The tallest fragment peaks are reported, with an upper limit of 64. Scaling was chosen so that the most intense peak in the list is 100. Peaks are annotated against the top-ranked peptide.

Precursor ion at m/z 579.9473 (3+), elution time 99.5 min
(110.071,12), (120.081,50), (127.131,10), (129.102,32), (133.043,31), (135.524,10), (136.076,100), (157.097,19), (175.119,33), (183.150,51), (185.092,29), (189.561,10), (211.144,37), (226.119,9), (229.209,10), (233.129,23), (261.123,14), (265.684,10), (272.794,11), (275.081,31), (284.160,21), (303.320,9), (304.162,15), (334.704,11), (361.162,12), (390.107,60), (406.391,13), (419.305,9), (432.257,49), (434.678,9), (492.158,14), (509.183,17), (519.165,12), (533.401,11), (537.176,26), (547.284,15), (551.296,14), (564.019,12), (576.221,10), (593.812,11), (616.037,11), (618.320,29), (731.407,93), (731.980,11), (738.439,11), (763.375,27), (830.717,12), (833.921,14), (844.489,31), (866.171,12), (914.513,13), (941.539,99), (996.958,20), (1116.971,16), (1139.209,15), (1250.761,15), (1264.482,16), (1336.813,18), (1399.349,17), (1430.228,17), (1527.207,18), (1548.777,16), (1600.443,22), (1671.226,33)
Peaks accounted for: y1 +R 175.119 | y2 +E 304.162 | y3 +K 432.257 | y4 +D 547.284 | y5 +A 618.320 | y6 +I 731.407 | y7 +I 844.489 | y8 +P 941.539 | b3 +C(cam)GG 275.081 | b4 +D 390.107 | b5 +F 537.176 | b5-H2O 519.165 | a1 133.043 | a5 509.183 | internal PI-CO 183.150 | internal PI 211.144 | internal PY-CO 233.129 | internal PY 261.123 | imm(F) 120.081 | imm(Y) 136.076
Possible sequences:
#1 C(cam)GGDFPYPIIADKER (confidence 0.99)
Modifications: carbamidomethylation on C1 | Theoretical neutral mass: 1736.8192 Da | Error: +0.5 ppm | Intensity explained: 56% | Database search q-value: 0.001 | Source protein: Peroxiredoxin 6, 1-Cys peroxiredoxin (MGAL_10B004040, A0A8B6FA66) | Residues: 98-112 | Precursor neutral mass: 1736.820 Da | Residues the ladder does not order: C1-G3, P6-Y7

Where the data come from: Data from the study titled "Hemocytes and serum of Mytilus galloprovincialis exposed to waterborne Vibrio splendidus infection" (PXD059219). This one is from Mytilus galloprovincialis. The sample: run type: fraction series; material: hemocytes; tmt mix: 5 control and 5 Vibrio splendidus infected pools; fraction: high pH fraction 2. The sample was digested using trypsin. Spectra from LTQ Orbitrap Elite.